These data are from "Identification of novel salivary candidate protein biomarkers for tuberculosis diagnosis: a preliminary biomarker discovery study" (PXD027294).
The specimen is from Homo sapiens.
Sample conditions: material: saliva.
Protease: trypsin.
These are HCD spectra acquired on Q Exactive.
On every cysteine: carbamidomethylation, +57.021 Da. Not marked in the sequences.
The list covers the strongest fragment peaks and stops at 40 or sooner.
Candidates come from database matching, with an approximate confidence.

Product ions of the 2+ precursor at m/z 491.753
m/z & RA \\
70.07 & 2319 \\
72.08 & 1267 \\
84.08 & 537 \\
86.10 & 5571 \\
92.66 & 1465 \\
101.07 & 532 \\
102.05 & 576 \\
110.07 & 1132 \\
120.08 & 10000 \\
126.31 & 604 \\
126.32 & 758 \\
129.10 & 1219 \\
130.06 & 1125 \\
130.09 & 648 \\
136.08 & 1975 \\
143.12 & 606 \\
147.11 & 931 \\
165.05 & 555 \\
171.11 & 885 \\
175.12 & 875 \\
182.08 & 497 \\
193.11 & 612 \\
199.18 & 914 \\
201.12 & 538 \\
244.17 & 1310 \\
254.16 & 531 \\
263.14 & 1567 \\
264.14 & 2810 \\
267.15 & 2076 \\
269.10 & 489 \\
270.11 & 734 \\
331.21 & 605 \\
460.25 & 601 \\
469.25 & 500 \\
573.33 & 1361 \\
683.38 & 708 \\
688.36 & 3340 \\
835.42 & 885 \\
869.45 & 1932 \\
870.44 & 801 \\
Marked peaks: y1 = 175.12, y3 = 331.21, y4 = 460.25, y5 = 573.33, y6 = 688.36, y7 = 835.42, a2 = 267.15, imm. V = 72.08, imm. L/I = 86.10, imm. E = 102.05, imm. F = 120.08
Assignment: FFDIEVGR
Assignment confidence: very strong
Share of listed intensity explained: 48%
Backbone bonds with an ion: 6 of 7
Specificity: one end was not made by the enzyme
Stretches of unproven order: V6-G7